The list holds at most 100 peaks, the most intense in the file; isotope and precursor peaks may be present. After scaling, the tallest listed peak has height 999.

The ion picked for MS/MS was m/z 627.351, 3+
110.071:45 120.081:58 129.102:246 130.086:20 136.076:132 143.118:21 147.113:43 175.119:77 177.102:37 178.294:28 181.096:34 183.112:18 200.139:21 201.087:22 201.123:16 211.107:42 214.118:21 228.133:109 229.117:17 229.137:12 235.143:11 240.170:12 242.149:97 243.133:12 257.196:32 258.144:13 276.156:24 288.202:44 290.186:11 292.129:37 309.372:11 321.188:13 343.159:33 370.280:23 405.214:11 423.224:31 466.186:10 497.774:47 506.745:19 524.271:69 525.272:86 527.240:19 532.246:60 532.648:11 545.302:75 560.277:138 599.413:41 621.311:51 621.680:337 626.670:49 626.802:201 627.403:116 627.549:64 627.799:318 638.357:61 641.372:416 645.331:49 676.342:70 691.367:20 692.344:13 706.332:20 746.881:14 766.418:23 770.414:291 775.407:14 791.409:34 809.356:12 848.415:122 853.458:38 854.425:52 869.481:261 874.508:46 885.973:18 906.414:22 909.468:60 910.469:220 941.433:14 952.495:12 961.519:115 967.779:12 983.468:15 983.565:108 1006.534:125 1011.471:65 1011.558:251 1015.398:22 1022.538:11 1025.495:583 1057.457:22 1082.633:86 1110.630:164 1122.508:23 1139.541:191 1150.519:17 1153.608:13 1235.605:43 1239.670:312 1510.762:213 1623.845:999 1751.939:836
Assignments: y1 (175.119) | y5 (641.372) | y5²⁺ (321.188) | y6 (770.414) | y7 (869.481) | y8 (1006.534) | y9 (1153.608) | y11²⁺ (691.367) | y12 (1510.762) | y13 (1623.845) | y14 (1751.939) | b2 (257.196) | b2²⁺ (129.102) | b3 (370.280) | b7 (874.508) | b8 (1011.558) | b9 (1110.630) | b10 (1239.670) | b14²⁺ (853.458) | y12-H2O²⁺ (746.881) | b2-NH3 (240.170) | b8-NH3²⁺ (497.774) | a8 (983.565) | a9 (1082.633) | prec-NH3³⁺ (621.680) | internal EV-CO (201.123) | internal EV-H2O (211.107) | internal EV (229.117) | internal QL (242.149) | internal IE (243.133) | immonium H (110.071) | immonium F (120.081)
Possible peptides:
  KKIEEVFHVEPQLQR (confidence 0.98)
Molecular formula: C85H138N24O24 | Bond coverage: 10 of 14 | Species: Mus musculus | Measured neutral mass: 1879.031 Da

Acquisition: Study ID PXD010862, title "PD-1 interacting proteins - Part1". The sample was sourced from Mus musculus. Short-term expanded CD4+ T cells were lysed in n-dodecyl-β-maltoside buffer. Affinity purification was on Strep-Tactin beads with D-biotin elution, then tryptic digestion. Analysis was on an Orbitrap Fusion Lumos using DDA HCD for the spectral library and SWATH-MS for quantification. The sample: material: CD4+ effector T cells; extract: Strep-Tactin affinity purification of PD-1 complexes. Digestion protease: trypsin. These spectra were measured on Orbitrap Fusion Lumos. Fragment peaks have been charge-reduced to 1+ wherever their charge could be determined.